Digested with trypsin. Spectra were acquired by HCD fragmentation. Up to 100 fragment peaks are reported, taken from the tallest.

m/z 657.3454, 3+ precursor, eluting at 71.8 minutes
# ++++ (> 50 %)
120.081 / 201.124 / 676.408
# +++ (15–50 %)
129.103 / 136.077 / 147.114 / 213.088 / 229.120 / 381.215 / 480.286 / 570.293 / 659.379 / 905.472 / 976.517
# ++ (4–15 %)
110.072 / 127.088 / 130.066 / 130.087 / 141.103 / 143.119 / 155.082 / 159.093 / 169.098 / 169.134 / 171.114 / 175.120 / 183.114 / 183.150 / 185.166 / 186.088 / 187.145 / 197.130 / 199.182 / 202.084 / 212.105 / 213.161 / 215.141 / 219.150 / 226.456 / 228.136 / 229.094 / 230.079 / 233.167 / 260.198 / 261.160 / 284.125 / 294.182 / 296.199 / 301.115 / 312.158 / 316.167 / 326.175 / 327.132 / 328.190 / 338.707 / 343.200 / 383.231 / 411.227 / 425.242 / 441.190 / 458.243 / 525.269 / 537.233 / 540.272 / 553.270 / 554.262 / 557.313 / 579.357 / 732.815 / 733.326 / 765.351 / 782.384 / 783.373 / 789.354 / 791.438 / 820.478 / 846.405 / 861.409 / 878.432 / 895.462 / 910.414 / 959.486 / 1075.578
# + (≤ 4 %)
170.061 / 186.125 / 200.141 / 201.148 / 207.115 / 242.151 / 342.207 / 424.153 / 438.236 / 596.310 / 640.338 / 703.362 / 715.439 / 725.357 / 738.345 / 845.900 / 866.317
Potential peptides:
- DLLNNPDLVANDPVVSFK (prob. 0.99)
Modifications: none | Error: -0.7 ppm | Explained intensity: 70% | Backbone bonds with an ion: 14 of 17 | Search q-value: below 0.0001 | Order taken from the database: D1-L2, P6-D7
Assignments:
  120.08 imm. F
  129.10 y1-18
  130.09 y1-17
  143.12 internal VA-28
  147.11 y1
  169.13 internal PV-28
  171.11 internal VA
  185.17 internal LV-28
  186.09 internal AN
  197.13 internal PV
  200.14 internal LN-28
  201.12 a2
  202.08 internal ND-28
  212.11 internal NP
  213.09 internal PD
  213.16 internal LV
  228.14 internal LN
  229.09 internal NN
  229.12 b2
  230.08 internal ND
  294.18 y2
  296.20 internal PVV
  301.12 internal AND
  312.16 internal DPV
  326.18 internal PDL
  327.13 internal NPD
  328.19 internal DLV
  338.71 y6(2+)
  342.21 b3
  381.22 y3
  383.23 internal PVVS
  411.23 internal DPVV
  425.24 internal PDLV
  438.24 b4-18
  480.29 y4
  553.27 b5-17
  570.29 b5
  579.36 y5
  659.38 y6-17
  676.41 y6
  765.35 b7-17
  782.38 b7
  791.44 y7
  878.43 b8-17
  895.46 b8
  905.47 y8
  959.49 y9-17
  976.52 y9
  1075.58 y10